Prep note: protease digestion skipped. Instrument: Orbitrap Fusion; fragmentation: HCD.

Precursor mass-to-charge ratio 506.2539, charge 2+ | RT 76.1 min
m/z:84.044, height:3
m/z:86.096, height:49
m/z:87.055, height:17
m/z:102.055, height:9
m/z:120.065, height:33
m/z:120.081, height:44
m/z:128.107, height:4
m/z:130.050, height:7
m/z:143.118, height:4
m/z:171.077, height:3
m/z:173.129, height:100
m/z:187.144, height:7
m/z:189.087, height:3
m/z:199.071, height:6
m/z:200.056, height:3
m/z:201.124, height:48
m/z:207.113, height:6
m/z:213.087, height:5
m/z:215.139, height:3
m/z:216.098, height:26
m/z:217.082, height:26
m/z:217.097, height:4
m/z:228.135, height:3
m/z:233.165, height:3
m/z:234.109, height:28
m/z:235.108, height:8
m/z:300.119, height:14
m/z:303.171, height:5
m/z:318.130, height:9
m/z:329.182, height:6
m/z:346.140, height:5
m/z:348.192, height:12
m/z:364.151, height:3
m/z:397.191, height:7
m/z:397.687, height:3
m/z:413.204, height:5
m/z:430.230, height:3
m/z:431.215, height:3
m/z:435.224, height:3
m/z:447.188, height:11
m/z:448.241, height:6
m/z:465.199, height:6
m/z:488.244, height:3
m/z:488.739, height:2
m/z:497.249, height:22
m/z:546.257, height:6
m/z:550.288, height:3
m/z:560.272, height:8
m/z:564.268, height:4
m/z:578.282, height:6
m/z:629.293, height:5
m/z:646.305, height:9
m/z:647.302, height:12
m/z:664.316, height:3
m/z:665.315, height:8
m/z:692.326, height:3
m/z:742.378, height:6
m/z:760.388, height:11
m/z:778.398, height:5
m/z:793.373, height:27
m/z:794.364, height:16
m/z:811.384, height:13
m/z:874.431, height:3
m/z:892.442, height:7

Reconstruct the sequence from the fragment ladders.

Precursor m/z 506.2539 at 2+ works out to 1010.493 Da neutral mass.

y series, C-terminal residue first, counted from water plus a proton (19.018):
y1 120.065: +101.047 = T
y2 234.109: +114.044 = N
y4 448.241: +214.132 = a gap that fits L/I + T (order open)
y6 664.316: +216.075 = a gap that fits C + L/I, or D + T, or E + S (order open)
y7 811.384: +147.068 = F
Remaining mass between the last y ion and MH+: 200.12 = a gap that fits L/I + S, or T + V (order open)

b series read N-terminus first; origin at a proton (1.007):
b2 201.124: +200.117 = a gap that fits L/I + S, or T + V (order open)
b3 348.192: +147.068 = F
b4 435.224: +87.032 = S
b5 564.268: +129.044 = E
b6 665.315: +101.047 = T
b7 778.398: +113.083 = L/I
b8 892.442: +114.044 = N
From the last b ion up to MH+ less water: 101.05 = T

Result: (200.117 Da)FSETLNT, incomplete where a mass is shown. Any L could be I.

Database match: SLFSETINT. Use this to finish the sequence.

200.117: SL, 200.116 by calculation
Its calculated mass is 1010.492 Da, and the precursor gives 1010.493.

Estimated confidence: high
Identified fragments:
y1	120.065
y2	234.109
y4	448.241
y6	664.316
y7	811.384
b2	201.124
b3	348.192
b4	435.224
b5	564.268
b6	665.315
b7	778.398
b8	892.442
y1-H2O	102.055
y2-H2O	216.098
y2-NH3	217.082
y3-H2O	329.182
y4-H2O	430.230
y4-NH3	431.215
y6-H2O	646.305
y7-H2O	793.373
y7-NH3	794.364
b5-H2O	546.257
b6-H2O	647.302
b7-H2O	760.388
b8-H2O	874.431
a2	173.129
precursor-H2O++	497.249
internal TI-CO	187.144
internal FS-CO	207.113
internal TI	215.139
internal FS-H2O	217.097
internal IN	228.135
internal FS	235.108
internal SET-H2O	300.119
internal SET	318.130
internal FSE-H2O	346.140
internal FSE	364.151
internal FSET	465.199
imm. E-H2O	84.044
imm. L/I	86.096
imm. N	87.055
imm. F	120.081